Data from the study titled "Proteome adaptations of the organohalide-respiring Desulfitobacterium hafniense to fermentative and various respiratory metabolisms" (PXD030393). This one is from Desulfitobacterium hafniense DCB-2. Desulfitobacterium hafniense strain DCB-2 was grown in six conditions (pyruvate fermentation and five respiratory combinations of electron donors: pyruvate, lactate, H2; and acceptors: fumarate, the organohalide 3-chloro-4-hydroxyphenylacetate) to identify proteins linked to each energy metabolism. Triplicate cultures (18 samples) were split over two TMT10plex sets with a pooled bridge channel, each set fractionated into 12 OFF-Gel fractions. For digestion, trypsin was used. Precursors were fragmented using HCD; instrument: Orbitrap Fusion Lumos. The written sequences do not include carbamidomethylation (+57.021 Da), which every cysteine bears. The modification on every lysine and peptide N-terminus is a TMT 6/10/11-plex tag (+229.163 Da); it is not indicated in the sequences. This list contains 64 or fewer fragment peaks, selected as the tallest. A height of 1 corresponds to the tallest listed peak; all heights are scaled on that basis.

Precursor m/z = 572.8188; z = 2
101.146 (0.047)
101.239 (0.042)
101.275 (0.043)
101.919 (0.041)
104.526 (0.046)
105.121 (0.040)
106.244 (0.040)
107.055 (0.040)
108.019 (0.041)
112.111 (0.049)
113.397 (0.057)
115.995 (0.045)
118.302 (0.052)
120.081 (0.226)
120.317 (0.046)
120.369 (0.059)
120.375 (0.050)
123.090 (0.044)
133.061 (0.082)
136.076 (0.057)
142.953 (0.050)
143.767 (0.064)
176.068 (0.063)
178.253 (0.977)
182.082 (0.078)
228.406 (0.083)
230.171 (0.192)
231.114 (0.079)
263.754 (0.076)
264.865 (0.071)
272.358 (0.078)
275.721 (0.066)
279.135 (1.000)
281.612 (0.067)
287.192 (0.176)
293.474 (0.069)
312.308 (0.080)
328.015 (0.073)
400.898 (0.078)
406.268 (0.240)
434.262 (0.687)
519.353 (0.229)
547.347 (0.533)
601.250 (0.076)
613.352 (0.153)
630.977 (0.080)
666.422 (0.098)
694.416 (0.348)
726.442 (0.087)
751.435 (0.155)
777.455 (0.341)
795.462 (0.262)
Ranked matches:
  GFIFTAPY 99%
Mods: only the fixed ones
Elemental formula: C55[13C]4H82N9[15N]O13
Calculated monoisotopic mass: 1143.6167 Da
Precursor mass error: +5.5 ppm
Matched intensity: 57%
Bonds covered: 7 of 7
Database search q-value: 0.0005
Species: Desulfitobacterium hafniense
Order not shown by the fragments: none
Peak labels: 120.081 -> imm F | 136.076 -> imm Y | 182.082 -> y1 | 230.171 -> tag ion | 279.135 -> y2 | 287.192 -> b1 | 406.268 -> a2 | 434.262 -> b2 | 519.353 -> a3 | 547.347 -> b3 | 666.422 -> a4 | 694.416 -> b4 | 777.455 -> b5-H2O | 795.462 -> b5